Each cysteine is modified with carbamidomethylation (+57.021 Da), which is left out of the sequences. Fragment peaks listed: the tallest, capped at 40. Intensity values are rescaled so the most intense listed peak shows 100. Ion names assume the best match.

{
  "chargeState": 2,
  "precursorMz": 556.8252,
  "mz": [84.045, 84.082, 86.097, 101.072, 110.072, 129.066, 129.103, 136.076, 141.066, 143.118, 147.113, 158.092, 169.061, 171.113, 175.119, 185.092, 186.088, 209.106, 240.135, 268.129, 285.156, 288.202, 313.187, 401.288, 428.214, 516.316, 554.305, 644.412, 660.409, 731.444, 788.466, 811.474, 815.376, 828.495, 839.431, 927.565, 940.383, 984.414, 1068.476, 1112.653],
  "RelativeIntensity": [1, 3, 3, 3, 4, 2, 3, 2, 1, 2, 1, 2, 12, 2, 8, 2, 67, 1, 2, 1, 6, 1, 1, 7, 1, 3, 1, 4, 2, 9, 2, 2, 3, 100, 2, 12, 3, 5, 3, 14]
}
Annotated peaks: y7 828.50, b2 186.09, y8 927.57, b2-17 169.06, y6 731.44, y1 175.12, y3 401.29, b3 285.16, y5 644.41, L/I immonium 86.10, y4 516.32, Q immonium 101.07, K-17 immonium 84.08, internal-PS 185.09, y7-17 811.47, a2 158.09, y2 288.20, internal-PSK 313.19, b3-17 268.13, Q-17 immonium 84.05, internal-PSKD 428.21
Interpretation: GQVPSKDILR
Match probability: 0.99
Elemental formula: C48H85N15O15
Explained intensity: 81%
Bonds covered: 8 of 9
Organism: Sordaria macrospora
Residues whose order the peaks leave open: G1-Q2

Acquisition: Biological source: Sordaria macrospora. Conditions of this sample: material: mycelium; medium: Sordaria Westergaard's medium with 50 nM biotin and 40 mg/L arginine; time: 4 days growth; treatment: biotin boost 10 µM, 30 min; extract: biotin affinity purification (Strep-Tactin). Proteolysis: trypsin. Source instrument: Q Exactive HF. Fragment m/z values are singly charged equivalents where a charge could be assigned, and as recorded otherwise.